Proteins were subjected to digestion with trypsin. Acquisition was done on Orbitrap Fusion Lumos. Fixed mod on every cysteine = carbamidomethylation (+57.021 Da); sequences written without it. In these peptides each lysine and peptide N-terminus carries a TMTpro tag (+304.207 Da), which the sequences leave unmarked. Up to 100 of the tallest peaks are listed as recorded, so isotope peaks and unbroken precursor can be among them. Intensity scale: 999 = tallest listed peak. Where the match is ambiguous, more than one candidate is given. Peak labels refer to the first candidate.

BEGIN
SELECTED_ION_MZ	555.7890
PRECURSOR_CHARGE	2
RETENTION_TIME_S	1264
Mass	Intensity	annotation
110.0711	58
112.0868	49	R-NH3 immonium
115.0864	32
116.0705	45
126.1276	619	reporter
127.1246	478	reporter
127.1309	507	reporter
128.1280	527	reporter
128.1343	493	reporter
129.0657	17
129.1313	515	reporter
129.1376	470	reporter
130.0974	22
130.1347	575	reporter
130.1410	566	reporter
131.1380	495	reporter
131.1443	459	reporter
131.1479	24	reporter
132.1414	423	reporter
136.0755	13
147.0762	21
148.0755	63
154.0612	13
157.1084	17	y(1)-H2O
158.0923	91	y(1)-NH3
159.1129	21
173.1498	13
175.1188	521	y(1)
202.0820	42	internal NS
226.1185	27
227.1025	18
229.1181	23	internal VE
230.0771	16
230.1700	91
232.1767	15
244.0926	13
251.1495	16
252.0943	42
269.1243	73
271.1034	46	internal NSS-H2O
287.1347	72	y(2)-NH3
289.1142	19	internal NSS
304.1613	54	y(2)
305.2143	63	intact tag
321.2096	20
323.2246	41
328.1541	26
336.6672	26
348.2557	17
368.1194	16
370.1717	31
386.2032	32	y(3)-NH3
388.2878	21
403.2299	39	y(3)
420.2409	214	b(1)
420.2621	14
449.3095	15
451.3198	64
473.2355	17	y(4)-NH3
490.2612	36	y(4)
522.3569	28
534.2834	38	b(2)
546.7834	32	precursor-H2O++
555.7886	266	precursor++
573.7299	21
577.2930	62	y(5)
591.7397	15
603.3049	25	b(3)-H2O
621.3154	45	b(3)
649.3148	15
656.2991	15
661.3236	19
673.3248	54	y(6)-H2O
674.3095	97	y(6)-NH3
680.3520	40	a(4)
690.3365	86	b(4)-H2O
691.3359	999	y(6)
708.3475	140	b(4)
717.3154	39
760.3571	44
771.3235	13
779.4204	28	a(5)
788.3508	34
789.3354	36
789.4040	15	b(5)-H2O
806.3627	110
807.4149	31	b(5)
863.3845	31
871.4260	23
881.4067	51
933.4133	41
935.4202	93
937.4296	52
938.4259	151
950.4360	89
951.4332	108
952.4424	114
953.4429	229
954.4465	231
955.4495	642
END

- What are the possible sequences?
  N(deam)NSSVER [confident]

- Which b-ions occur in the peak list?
  b1, b2, b3, b4 and b5.

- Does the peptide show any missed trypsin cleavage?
  No.

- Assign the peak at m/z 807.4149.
  Peak m/z 807.4149 -> b(5): the first 5 residues (NNSSV), charge 1+.

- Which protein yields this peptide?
  CDKN2A-interacting protein (Cdkn2aip, Q8BI72), residues 143 to 149.